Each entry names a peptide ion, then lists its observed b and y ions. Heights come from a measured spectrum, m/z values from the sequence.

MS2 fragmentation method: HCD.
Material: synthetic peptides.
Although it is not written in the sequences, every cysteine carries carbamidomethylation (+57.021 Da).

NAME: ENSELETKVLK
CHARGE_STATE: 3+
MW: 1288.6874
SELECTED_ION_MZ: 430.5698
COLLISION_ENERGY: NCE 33
       m/z     height assignment
================================
   147.113        100         y1
   244.093          7         b2
   244.184          4     y4(2+)
   260.197         56         y2
   294.708         48     y5(2+)
   331.125          7         b3
   359.229          6     y6(2+)
   359.265         47         y3
   415.771         79     y7(2+)
   460.167          2         b4
   466.222          1     b8(2+)
   480.292          7     y8(2+)
   487.360         25         y4
   523.808         23     y9(2+)
   588.408         91         y5
   717.451         72         y6
   830.535         43         y7
   959.577          4         y8

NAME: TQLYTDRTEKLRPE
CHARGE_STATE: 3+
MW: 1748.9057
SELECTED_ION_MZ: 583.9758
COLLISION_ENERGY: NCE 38
       m/z     height assignment
================================
   148.060          1         y1
   230.114         58         b2
   245.113         16         y2
   343.198          5         b3
   401.214          4         y3
   514.298          6         y4
   514.796         30     y8(2+)
   572.309          8     y9(2+)
   622.833         32    y10(2+)
   642.393          9         y5
   704.365         73    y11(2+)
   753.407          2    b12(2+)
   760.907        100    y12(2+)
   771.436          3         y6
   824.936          5    y13(2+)
   872.484          5         y7

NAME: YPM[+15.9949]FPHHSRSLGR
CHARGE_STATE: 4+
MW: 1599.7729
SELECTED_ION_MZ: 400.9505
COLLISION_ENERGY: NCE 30
       m/z     height assignment
================================
   175.119         12         y1
   271.488          9     y7(3+)
   317.174          5     y8(3+)
   338.198         12     y6(2+)
   349.525         12     y9(3+)
   398.548          7    y10(3+)
   406.728         33     y7(2+)
   432.257          4         y4
   447.560          4    y11(3+)
   475.257         18     y8(2+)
   479.910         28    y12(3+)
   523.784        100     y9(2+)
   597.318         75    y10(2+)
   670.836         20    y11(2+)
   812.449          1         y7

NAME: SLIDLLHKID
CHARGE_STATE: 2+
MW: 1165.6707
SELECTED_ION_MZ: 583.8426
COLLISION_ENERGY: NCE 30
       m/z     height assignment
================================
   134.045          2         y1
   201.123        100         b2
   247.129         23         y2
   313.187          1     y5(2+)
   314.207         13         b3
   369.729          7     y6(2+)
   375.224         29         y3
   427.243         12     y7(2+)
   429.234         24         b4
   460.782          8     b8(2+)
   483.785         74     y8(2+)
   512.283         44         y4
   517.324         21     b9(2+)
   540.327         11     y9(2+)
   542.318         12         b5
   625.367         25         y5
   655.403          3         b6
   738.451         19         y6
   792.461          7         b7
   853.478         59         y7
   920.556         26         b8
   966.562         47         y8

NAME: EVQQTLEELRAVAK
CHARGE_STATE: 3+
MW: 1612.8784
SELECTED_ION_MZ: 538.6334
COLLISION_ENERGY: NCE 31
       m/z     height assignment
================================
   147.113         20         y1
   218.150         21         y2
   229.118         11         b2
   329.224         10     y6(2+)
   357.177          3         b3
   388.255          2         y4
   393.745         13     y7(2+)
   458.267         39     y8(2+)
   514.809         49     y9(2+)
   544.357          4         y5
   565.332        100    y10(2+)
   629.362         74    y11(2+)
   657.441          8         y6
   693.391         60    y12(2+)
   699.367          3         b6
   742.925          5    y13(2+)
   786.483         10         y7
   915.526         18         y8
  1028.610          7         y9
  1129.658          7        y10

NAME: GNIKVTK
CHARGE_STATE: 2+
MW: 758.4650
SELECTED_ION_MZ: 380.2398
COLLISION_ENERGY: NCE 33
       m/z     height assignment
================================
   147.113         88         y1
   172.072         84         b2
   248.160         99         y2
   285.156         11         b3
   294.708         14     y5(2+)
   347.229         74         y3
   351.729         17     y6(2+)
   413.251          4         b4
   475.324        100         y4
   512.319         24         b5
   588.408         69         y5
   613.367          8         b6

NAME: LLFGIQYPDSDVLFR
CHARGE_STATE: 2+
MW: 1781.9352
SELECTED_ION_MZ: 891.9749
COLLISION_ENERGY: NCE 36
       m/z     height assignment
================================
   175.119         26         y1
   227.175         44         b2
   322.187         10         y2
   374.244          4         b3
   431.265         24         b4
   435.271         11         y3
   474.743          5     y8(2+)
   534.340         64         y4
   544.349          3         b5
   736.399         68         y6
   851.426          9         y7
   948.479        100         y8
  1111.542         42         y9
  1239.600         25        y10
  1352.684          5        y11
  1409.706         14        y12
  1556.774          5        y13

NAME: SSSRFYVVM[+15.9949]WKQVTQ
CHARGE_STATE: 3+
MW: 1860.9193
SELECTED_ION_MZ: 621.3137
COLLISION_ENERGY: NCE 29
       m/z     height assignment
================================
   147.076        100         y1
   175.071          2         b2
   248.124         47         y2
   283.140          2     b5(2+)
   364.672          7     b6(2+)
   414.206          9     b7(2+)
   418.204          5         b4
   463.740          6     b8(2+)
   468.734          2     y7(2+)
   475.251          4         y4
   518.268          2     y8(2+)
   537.258          6     b9(2+)
   565.273          6         b5
   603.346         17         y5
   630.298          2    b10(2+)
   694.345          4    b11(2+)
   728.336         31         b6
   758.374         27    b12(2+)
   789.425         25         y6
   807.909         24    b13(2+)
   827.405         74         b7
   844.435          8    y13(2+)
   858.432          9    b14(2+)
   926.473         40         b8
   936.461         18         y7
  1035.529          5         y8
  1073.508         19         b9
  1259.588         12        b10
  1387.683          4        b11